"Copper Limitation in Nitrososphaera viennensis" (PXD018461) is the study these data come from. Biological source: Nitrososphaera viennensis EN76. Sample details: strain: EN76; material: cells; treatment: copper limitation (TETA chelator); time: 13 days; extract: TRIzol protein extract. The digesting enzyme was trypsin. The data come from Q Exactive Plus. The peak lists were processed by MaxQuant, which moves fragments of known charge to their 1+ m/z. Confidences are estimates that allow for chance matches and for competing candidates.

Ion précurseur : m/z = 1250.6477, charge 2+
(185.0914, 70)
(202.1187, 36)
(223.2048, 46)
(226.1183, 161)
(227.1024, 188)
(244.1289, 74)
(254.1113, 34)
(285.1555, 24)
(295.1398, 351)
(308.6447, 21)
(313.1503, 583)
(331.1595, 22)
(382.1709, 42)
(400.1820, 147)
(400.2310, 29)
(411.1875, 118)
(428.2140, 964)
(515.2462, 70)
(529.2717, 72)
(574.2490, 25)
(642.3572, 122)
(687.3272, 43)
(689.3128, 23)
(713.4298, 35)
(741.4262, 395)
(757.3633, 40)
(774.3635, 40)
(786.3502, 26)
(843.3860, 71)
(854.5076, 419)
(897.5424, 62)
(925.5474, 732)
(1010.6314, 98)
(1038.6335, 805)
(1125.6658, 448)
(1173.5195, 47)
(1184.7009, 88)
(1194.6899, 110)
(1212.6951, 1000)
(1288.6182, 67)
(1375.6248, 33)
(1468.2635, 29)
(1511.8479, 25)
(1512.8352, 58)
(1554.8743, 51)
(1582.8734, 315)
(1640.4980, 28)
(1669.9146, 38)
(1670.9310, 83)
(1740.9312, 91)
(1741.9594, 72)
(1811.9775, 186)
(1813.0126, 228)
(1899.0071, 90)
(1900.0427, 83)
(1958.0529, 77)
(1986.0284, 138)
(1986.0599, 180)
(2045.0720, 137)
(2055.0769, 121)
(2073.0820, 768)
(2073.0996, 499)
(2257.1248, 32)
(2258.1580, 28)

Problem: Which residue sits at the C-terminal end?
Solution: Proline [P].

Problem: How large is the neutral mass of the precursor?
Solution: M = (m/z − 1.00728) × 2 = 2499.281 Da.

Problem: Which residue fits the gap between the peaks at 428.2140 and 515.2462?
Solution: The residue matching the gap of 87.0322 is serine (S), residue mass 87.0320.

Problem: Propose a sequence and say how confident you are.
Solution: RTAAELVLALSSPTTASAASSSPSQP - firm, 99%

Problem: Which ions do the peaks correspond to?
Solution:
244.1289 → y_2
331.1595 → y_3
428.2140 → y_4
515.2462 → y_5
689.3128 → y_7
1288.6182 → y_14
1375.6248 → y_15
400.2310 → b_4
529.2717 → b_5
642.3572 → b_6
741.4262 → b_7
854.5076 → b_8
925.5474 → b_9
1038.6335 → b_10
1125.6658 → b_11
1212.6951 → b_12
1511.8479 → b_15
1582.8734 → b_16
1669.9146 → b_17
1740.9312 → b_18
1811.9775 → b_19
1899.0071 → b_20
1986.0599 → b_21
2073.0820 → b_22
226.1183 → y_2-H2O
227.1024 → y_2-NH3
313.1503 → y_3-H2O
411.1875 → y_4-NH3
1173.5195 → y_13-H2O
1194.6899 → b_12-H2O
2055.0769 → b_22-H2O
713.4298 → a_7
1010.6314 → a_10
1184.7009 → a_12
1958.0529 → a_21
185.0914 → SP internal
400.1820 → SPSQ internal

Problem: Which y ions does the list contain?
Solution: y2, y3, y4, y5, y7, y14 and y15.

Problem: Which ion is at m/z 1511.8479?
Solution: m/z 1511.8479 is assigned as b_15, that is, the first 15 residues (RTAAELVLALSSPTT), charge 1+.

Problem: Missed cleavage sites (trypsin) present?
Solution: 1 left uncut: after R1.